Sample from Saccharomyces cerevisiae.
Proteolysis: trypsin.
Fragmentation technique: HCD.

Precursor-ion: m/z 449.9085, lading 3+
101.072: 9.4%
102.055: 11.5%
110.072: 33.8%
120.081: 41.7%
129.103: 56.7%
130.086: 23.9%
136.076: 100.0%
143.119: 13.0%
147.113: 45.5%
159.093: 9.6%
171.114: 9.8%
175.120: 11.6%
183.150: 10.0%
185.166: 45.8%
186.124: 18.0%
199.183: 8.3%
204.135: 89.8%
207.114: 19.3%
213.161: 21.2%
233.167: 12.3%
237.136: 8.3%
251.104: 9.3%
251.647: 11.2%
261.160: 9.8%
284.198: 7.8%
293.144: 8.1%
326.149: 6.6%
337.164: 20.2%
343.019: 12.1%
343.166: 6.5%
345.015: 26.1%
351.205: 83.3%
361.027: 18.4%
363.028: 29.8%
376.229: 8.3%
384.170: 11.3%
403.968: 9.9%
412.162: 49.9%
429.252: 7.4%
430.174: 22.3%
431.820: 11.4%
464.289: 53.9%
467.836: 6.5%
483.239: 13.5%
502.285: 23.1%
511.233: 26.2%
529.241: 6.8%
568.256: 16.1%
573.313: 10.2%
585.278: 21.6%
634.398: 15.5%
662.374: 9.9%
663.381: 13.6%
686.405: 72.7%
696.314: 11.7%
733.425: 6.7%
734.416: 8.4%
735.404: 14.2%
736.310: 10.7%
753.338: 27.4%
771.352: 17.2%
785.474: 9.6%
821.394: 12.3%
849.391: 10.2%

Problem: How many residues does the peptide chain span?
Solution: The peptide has 12 residues.

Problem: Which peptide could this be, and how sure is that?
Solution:
1. EYHVGQGLLFGK (99%)

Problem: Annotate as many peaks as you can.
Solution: immonium Q = 101.072 | a1 = 102.055 | immonium H = 110.072 | immonium F = 120.081 | y1-H2O = 129.103 | y1-NH3 = 130.086 | immonium Y = 136.076 | int. GL-CO = 143.119 | y1 = 147.113 | int. GL = 171.114 | y2-H2O = 186.124 | y2 = 204.135 | int. LF-CO = 233.167 | int. HV = 237.136 | int. LF = 261.160 | int. GLL = 284.198 | y3 = 351.205 | b3-H2O = 412.162 | b3 = 430.174 | y4 = 464.289 | b4-H2O = 511.233 | b4 = 529.241 | b5-H2O = 568.256 | y6 = 634.398 | b6-H2O = 696.314 | b7-H2O = 753.338 | b7 = 771.352

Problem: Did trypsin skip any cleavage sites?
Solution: None were missed.

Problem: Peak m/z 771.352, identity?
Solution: Identity of m/z 771.352: b7 - the first 7 residues (EYHVGQG), charge 1+.